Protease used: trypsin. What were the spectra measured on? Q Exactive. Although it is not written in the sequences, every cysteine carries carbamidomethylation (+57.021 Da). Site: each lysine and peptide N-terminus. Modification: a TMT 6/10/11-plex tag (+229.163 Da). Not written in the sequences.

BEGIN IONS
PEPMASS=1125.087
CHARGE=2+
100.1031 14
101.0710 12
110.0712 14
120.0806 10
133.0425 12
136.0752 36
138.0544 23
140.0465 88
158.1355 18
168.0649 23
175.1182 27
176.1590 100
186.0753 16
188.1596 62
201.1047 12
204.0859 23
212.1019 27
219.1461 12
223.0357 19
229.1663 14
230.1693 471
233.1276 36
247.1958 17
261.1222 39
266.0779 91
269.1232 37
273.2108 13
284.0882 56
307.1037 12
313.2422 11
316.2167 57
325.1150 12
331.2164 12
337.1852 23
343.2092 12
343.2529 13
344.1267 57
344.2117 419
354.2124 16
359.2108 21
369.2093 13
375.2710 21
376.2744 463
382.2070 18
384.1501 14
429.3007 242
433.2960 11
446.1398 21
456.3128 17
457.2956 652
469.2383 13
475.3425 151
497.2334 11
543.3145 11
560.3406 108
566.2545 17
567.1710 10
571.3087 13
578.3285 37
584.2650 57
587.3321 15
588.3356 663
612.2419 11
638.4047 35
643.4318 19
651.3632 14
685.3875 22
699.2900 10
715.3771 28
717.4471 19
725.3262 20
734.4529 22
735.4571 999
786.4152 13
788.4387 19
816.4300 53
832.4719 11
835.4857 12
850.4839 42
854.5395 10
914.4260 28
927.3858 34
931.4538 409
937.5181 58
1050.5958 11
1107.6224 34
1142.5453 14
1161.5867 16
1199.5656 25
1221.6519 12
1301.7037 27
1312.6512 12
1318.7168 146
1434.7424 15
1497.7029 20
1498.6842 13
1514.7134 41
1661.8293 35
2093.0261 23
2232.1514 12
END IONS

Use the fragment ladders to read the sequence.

For the precursor at m/z 1125.087 in charge state 2+, the neutral mass is 2248.159 Da.

We read the y series from the C-terminus, starting from water plus a proton (19.018):
y1 376.2744: +357.2566 = K(+229.16)
y2 475.3425: +99.0681 = V
y3 638.4047: +163.0622 = Y
y4 735.4571: +97.0524 = P
y5 850.4839: +115.0268 = D
y6 937.5181: +87.0342 = S
y7 1050.5958: +113.0777 = L/I
y8 1107.6224: +57.0266 = G
y9 1221.6519: +114.0295 = N
y10 1318.7168: +97.0649 = P
y(n) 1661.8293: +343.1125 = a gap that this step does not resolve
Gap from the last y ion to MH+: 587.34 = a gap that this step does not resolve

The b series goes from the N-terminus, and its starting value is a proton (1.007):
b1 344.2117: +343.2044 = N with the terminal +229.16
b2 457.2956: +113.0839 = L/I
b3 588.3356: +131.0400 = M
b4 685.3875: +97.0519 = P
b5 816.4300: +131.0425 = M
b6 931.4538: +115.0238 = D
b8 1142.5453: +211.0915 = tentatively N + P, order unknown
b9 1199.5656: +57.0203 = G
b10 1312.6512: +113.0856 = L/I
b12 1514.7134: +202.0622 = tentatively A + M, or D + S, order unknown

The peptide NLMPMDPNGLSDPYVK is the match, with a theoretical mass of 2248.164 Da. Caveat: nothing in these steps tells L from I.

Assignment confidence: 99%
Ion assignments: 136.0752 [Y immonium], 212.1019 [internal PN], 230.1693 [intact tag], 233.1276 [internal PY-CO], 261.1222 [internal PY], 269.1232 [internal PNG], 316.2167 [a1], 344.1267 [internal PMD], 344.2117 [b1], 376.2744 [y1], 382.2070 [internal PNGL], 384.1501 [internal DPNG], 429.3007 [a2], 457.2956 [b2], 469.2383 [internal PNGLS], 475.3425 [y2], 560.3406 [a3], 571.3087 [b3-NH3], 584.2650 [internal PNGLSD], 588.3356 [b3], 612.2419 [internal PMDPNG], 638.4047 [y3], 685.3875 [b4], 717.4471 [y4-H2O], 735.4571 [y4], 816.4300 [b5], 832.4719 [y5-H2O], 850.4839 [y5], 914.4260 [b6-NH3], 931.4538 [b6], 937.5181 [y6], 1050.5958 [y7], 1107.6224 [y8], 1142.5453 [b8], 1199.5656 [b9], 1221.6519 [y9], 1312.6512 [b10], 1318.7168 [y10], 1514.7134 [b12], 1661.8293 [y13]